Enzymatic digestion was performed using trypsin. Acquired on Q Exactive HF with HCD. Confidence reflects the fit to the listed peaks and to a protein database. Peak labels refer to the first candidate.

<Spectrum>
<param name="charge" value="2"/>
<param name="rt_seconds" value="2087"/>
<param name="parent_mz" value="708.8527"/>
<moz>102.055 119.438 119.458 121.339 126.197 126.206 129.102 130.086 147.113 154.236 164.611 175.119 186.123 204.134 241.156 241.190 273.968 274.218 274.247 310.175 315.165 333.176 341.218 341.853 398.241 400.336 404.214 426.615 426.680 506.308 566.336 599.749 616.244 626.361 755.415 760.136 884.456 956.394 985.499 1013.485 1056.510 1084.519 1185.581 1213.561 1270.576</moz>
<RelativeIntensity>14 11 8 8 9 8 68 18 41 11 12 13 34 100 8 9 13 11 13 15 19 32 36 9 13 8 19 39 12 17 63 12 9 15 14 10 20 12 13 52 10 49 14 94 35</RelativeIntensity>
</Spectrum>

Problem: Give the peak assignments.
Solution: 147.113: y(1) +K; 204.134: y(2) +G; 333.176: y(3) +E; 404.214: y(4) +A; 626.361: b(5); 755.415: b(6) +E; 884.456: b(7) +E; 1013.485: b(8) +E; 1084.519: b(9) +A; 1213.561: b(10) +E; 1270.576: b(11) +G; 129.102: y(1)-H2O; 130.086: y(1)-NH3; 186.123: y(2)-H2O; 315.165: y(3)-H2O; 985.499: a(8); 102.055: imm E

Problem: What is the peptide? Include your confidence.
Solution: LREQVEEEAEGK
P(correct): 0.99

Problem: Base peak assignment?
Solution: m/z 204.134 is assigned as y(2), that is, the last 2 residues (GK), charge 1+.

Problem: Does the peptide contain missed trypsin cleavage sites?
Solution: 1 (after R2).